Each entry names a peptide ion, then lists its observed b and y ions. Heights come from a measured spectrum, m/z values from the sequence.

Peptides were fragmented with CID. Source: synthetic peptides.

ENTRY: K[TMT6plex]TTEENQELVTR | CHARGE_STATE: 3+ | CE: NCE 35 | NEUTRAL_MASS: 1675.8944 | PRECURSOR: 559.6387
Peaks
[175.119,21%] "y1"
[188.121,1%] "y3^2"
[230.160,14%] "b2^2"
[244.663,2%] "y4^2"
[276.167,76%] "y2"
[309.184,1%] "y5^2"
[345.205,10%] "b4^2"
[373.214,9%] "y6^2"
[375.235,69%] "y3"
[409.727,22%] "b5^2"
[430.235,21%] "y7^2"
[459.313,13%] "b2"
[466.748,23%] "b6^2"
[488.319,74%] "y4"
[494.757,22%] "y8^2"
[530.777,77%] "b7^2"
[560.361,1%] "b3"
[595.299,54%] "b8^2"
[609.802,10%] "y10^2"
[617.362,54%] "y5"
[651.841,82%] "b9^2"
[660.326,5%] "y11^2"
[689.403,20%] "b4"
[701.375,100%] "b10^2"
[745.420,23%] "y6"
[751.899,47%] "b11^2"
[818.446,15%] "b5"
[859.463,23%] "y7"
[932.489,1%] "b6"
[988.506,9%] "y8"
[1117.548,2%] "y9"
//

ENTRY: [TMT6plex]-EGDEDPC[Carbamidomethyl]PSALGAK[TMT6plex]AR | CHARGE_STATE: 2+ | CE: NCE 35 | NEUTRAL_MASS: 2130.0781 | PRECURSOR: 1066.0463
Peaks
[359.213,2%] "b1"
[531.261,15%] "b3"
[550.343,1%] "y9^2"
[660.304,5%] "b4"
[674.451,1%] "y4"
[678.885,20%] "y11^2"
[731.473,3%] "y5"
[736.398,1%] "y12^2"
[775.331,85%] "b5"
[800.919,6%] "y13^2"
[844.557,2%] "y6"
[886.944,6%] "y15^2"
[915.594,3%] "y7"
[943.472,2%] "b14^2"
[978.990,2%] "b15^2"
[1002.626,13%] "y8"
[1032.414,4%] "b7"
[1099.678,8%] "y9"
[1259.709,1%] "y10"
[1287.536,1%] "b10"
[1356.762,100%] "y11"
[1400.620,2%] "b11"
[1471.789,4%] "y12"
[1600.831,8%] "y13"
[1772.880,1%] "y15"
[1956.974,2%] "b15"
//

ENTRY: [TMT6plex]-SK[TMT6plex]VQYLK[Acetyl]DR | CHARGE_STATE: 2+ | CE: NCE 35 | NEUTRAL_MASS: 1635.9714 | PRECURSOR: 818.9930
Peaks
[290.146,2%] "y2"
[451.297,6%] "b4^2"
[460.251,6%] "y3"
[532.829,14%] "b5^2"
[573.336,5%] "y4"
[589.371,17%] "b6^2"
[660.896,10%] "y8^2"
[674.460,44%] "b2"
[731.937,100%] "b8^2"
[736.399,14%] "y5"
[773.529,15%] "b3"
[864.457,9%] "y6"
[901.587,18%] "b4"
[963.526,11%] "y7"
[1064.651,12%] "b5"
[1177.734,14%] "b6"
[1320.784,5%] "y8"
[1347.840,7%] "b7"
[1462.867,60%] "b8"
//

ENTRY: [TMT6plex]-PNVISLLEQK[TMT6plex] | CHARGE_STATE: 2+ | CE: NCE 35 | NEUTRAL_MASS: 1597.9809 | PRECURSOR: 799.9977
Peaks
[376.276,26%] "y1"
[441.266,34%] "b2"
[504.334,55%] "y2"
[540.334,70%] "b3"
[633.377,41%] "y3"
[636.890,2%] "y9^2"
[653.418,64%] "b4"
[740.450,35%] "b5"
[746.461,49%] "y4"
[853.534,34%] "b6"
[859.545,29%] "y5"
[946.577,100%] "y6"
[966.619,40%] "b7"
[1059.661,76%] "y7"
[1095.661,55%] "b8"
[1158.729,12%] "y8"
[1223.720,17%] "b9"
[1272.772,7%] "y9"
//

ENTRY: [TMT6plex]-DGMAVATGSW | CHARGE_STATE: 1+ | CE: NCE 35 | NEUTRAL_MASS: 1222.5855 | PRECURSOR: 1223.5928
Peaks
[345.197,4%] "b1"
[402.219,14%] "b2"
[533.259,49%] "b3"
[604.296,86%] "b4"
[703.365,100%] "b5"
[774.402,74%] "b6"
[875.449,46%] "b7"
[879.403,3%] "y9"
[932.471,30%] "b8"
[1019.503,55%] "b9"
//

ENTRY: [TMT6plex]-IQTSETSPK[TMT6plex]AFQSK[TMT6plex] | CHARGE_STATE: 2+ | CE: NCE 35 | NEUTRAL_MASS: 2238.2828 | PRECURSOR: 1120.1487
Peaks
[343.254,10%] "b1"
[376.276,9%] "y1"
[463.308,15%] "y2"
[471.313,24%] "b2"
[572.361,14%] "b3"
[591.366,13%] "y3"
[632.395,15%] "y7^2"
[659.393,15%] "b4"
[675.911,8%] "y8^2"
[715.916,5%] "b9^2"
[726.435,15%] "y9^2"
[738.435,25%] "y4"
[751.435,8%] "b10^2"
[788.435,44%] "b5"
[790.956,3%] "y10^2"
[809.472,26%] "y5"
[824.969,14%] "b11^2"
[834.472,9%] "y11^2"
[884.996,14%] "y12^2"
[889.483,56%] "b6"
[932.514,19%] "b13^2"
[949.025,28%] "y13^2"
[976.515,38%] "b7"
[1073.568,2%] "b8"
[1166.730,6%] "y6"
[1263.782,100%] "y7"
[1350.815,42%] "y8"
[1430.826,19%] "b9"
[1451.862,42%] "y9"
[1501.863,16%] "b10"
[1580.905,12%] "y10"
[1648.931,13%] "b11"
[1667.937,17%] "y11"
[1768.984,15%] "y12"
[1776.990,12%] "b12"
[1864.022,4%] "b13"
[1897.043,14%] "y13"
//

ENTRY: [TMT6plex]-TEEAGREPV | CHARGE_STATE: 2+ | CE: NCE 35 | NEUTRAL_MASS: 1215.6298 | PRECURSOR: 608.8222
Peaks
[215.139,13%] "y2"
[331.218,6%] "b1"
[437.235,60%] "b6^2"
[460.260,25%] "b2"
[500.283,4%] "y4"
[501.756,100%] "b7^2"
[550.283,15%] "b8^2"
[557.304,10%] "y5"
[589.303,40%] "b3"
[628.341,34%] "y6"
[660.340,13%] "b4"
[717.362,8%] "b5"
[757.384,14%] "y7"
[873.463,4%] "b6"
[886.427,11%] "y8"
[1002.505,3%] "b7"
//

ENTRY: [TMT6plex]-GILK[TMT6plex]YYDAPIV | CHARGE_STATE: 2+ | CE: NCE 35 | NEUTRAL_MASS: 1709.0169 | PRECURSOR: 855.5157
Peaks
[328.223,2%] "y3"
[399.260,2%] "y4"
[517.344,5%] "b5^2"
[598.876,5%] "b6^2"
[599.339,2%] "y8^2"
[656.389,100%] "b7^2"
[691.908,35%] "b8^2"
[740.434,23%] "b9^2"
[796.976,37%] "b10^2"
[870.618,2%] "b4"
[1311.771,12%] "b7"
[1382.808,9%] "b8"
//

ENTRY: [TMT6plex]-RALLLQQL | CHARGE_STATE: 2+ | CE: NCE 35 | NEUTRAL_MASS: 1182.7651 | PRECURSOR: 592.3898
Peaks
[260.160,3%] "y2"
[342.242,3%] "b4^2"
[386.271,3%] "b1"
[388.219,1%] "y3"
[398.784,4%] "b5^2"
[457.308,2%] "b2"
[462.813,38%] "b6^2"
[501.303,1%] "y4"
[526.843,100%] "b7^2"
[570.393,8%] "b3"
[683.477,11%] "b4"
[796.561,17%] "b5"
[798.508,2%] "y7"
[924.619,24%] "b6"
[1052.678,1%] "b7"
//

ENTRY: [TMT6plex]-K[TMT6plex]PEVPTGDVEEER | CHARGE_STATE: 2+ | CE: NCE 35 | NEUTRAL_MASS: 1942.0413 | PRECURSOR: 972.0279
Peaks
[304.162,7%] "y2"
[433.204,7%] "y3"
[555.850,1%] "b6^2"
[562.247,2%] "y4"
[584.361,1%] "b7^2"
[587.428,72%] "b1"
[641.874,11%] "b8^2"
[661.315,59%] "y5"
[684.481,1%] "b2"
[691.408,2%] "b9^2"
[755.930,6%] "b10^2"
[776.342,3%] "y6"
[813.523,28%] "b3"
[820.451,7%] "b11^2"
[833.364,2%] "y7"
[884.972,16%] "b12^2"
[912.592,28%] "b4"
[934.411,2%] "y8"
[1031.464,26%] "y9"
[1110.692,2%] "b6"
[1130.532,21%] "y10"
[1167.714,2%] "b7"
[1282.741,41%] "b8"
[1356.628,100%] "y12"
[1381.809,2%] "b9"
[1510.852,7%] "b10"
[1639.894,8%] "b11"
[1768.937,7%] "b12"
//